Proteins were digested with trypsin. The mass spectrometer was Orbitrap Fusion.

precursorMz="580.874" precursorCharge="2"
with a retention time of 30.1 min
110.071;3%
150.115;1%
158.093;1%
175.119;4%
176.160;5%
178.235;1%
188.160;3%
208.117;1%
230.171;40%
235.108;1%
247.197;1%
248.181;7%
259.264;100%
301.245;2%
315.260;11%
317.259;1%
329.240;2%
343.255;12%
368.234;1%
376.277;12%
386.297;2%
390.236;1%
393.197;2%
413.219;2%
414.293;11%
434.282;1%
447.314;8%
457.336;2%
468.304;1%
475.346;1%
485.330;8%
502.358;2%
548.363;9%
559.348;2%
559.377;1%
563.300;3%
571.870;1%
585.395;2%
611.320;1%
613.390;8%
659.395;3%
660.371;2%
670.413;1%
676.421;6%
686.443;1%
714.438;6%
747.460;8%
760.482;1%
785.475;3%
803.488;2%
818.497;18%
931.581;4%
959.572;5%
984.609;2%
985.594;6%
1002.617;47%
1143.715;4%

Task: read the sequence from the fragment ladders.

Converting the precursor at m/z 580.874 (2+) to neutral mass gives 1159.733 Da.

y ions: C-terminus first, starting mass water plus a proton (19.018):
y1 376.277: +357.259 = K(+229.16)
y2 447.314: +71.037 = A
y3 548.363: +101.049 = T
y4 676.421: +128.058 = Q
y5 747.460: +71.039 = A
y6 818.497: +71.037 = A
Subtract the last y ion from the whole peptide (MH+): 342.24 = L/I with the terminal +229.16

The b-ion series, read from the N-terminus, with a start of 1.007 (one proton):
b1 343.255: +342.248 = L/I with the terminal +229.16
b2 414.293: +71.038 = A
b3 485.330: +71.037 = A
b4 613.390: +128.060 = Q
b5 714.438: +101.048 = T
b6 785.475: +71.037 = A
From the last b ion up to MH+ less water: 357.26 = K(+229.16)

It matches [TMT6plex]-IAAQTAK[TMT6plex], which is 1159.733 Da by calculation. The steps do not tell L from I, so the letters chosen there are not shown by the ladders.

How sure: 99%
Annotated peaks:
cleaved tag: 230.171
a1: 315.260
b1: 343.255
y1: 376.277
a2: 386.297
b2: 414.293
y2: 447.314
a3: 457.336
b3: 485.330
y3: 548.363
precursor-18^2: 571.870
a4: 585.395
b4: 613.390
y4-17: 659.395
y4: 676.421
a5: 686.443
b5: 714.438
y5: 747.460
b6: 785.475
y6: 818.497